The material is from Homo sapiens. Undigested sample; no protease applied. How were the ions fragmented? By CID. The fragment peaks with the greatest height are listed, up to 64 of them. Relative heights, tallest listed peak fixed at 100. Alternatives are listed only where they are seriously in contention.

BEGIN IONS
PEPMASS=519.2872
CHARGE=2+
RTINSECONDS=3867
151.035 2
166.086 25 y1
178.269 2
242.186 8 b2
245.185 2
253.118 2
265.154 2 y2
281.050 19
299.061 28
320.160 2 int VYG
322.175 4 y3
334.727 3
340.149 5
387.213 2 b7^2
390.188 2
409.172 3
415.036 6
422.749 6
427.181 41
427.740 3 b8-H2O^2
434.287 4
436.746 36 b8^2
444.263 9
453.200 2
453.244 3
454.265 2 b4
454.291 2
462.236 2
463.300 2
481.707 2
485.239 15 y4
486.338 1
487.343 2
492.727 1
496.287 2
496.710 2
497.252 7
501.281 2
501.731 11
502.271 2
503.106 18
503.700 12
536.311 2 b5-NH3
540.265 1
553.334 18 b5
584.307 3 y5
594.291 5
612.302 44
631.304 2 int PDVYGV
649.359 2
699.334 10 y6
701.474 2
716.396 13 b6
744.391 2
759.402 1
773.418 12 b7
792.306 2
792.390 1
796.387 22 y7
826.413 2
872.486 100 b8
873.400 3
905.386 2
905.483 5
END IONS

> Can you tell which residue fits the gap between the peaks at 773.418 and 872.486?
They sit 99.068 apart, and that matches valine (V) (residue mass 99.068).

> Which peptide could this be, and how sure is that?
KLPDVYGVF (high)

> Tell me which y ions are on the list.
y1, y2, y3, y4, y5, y6 and y7.

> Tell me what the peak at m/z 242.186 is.
The peak at m/z 242.186 belongs to b2, i.e. the first 2 residues (KL), charge 1+.